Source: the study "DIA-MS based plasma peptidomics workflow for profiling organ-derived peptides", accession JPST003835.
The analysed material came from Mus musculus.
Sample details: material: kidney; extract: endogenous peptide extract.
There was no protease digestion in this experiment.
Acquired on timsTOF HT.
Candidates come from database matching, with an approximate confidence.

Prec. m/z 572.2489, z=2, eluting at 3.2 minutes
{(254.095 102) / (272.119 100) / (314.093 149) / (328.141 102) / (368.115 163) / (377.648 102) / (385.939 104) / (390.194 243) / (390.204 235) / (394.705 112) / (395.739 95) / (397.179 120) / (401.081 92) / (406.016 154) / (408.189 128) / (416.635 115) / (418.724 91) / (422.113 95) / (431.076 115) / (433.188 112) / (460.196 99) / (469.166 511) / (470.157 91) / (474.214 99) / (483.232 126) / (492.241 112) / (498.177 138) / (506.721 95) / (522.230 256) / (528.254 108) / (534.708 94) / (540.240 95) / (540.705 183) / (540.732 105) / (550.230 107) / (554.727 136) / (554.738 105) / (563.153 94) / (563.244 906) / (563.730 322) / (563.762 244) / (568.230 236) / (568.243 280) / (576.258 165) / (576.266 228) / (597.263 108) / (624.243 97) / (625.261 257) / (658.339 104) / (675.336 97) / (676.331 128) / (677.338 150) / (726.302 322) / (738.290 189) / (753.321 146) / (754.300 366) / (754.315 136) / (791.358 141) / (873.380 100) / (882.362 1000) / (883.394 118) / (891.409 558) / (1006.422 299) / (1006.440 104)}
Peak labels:
390.194  y3 +QKD
576.266  y5 +GE
675.336  y6 +V
891.409  y8 +TD
1006.440  y9 +D
469.166  b4
568.230  b5 +V
625.261  b6 +G
754.300  b7 +E
377.648  b7++
882.362  b8 +Q
873.380  y8-H2O
550.230  b5-H2O
540.240  a5
597.263  a6
563.244  parent-H2O++
563.730  parent-NH3++
Leading candidate: HDTDVGEQKD
Conf.: 0.99
Chemical formula: C45H70N14O21
Error: -0.7 ppm
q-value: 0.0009
Protein's organism: Mus musculus
Observed mass: 1142.483 Da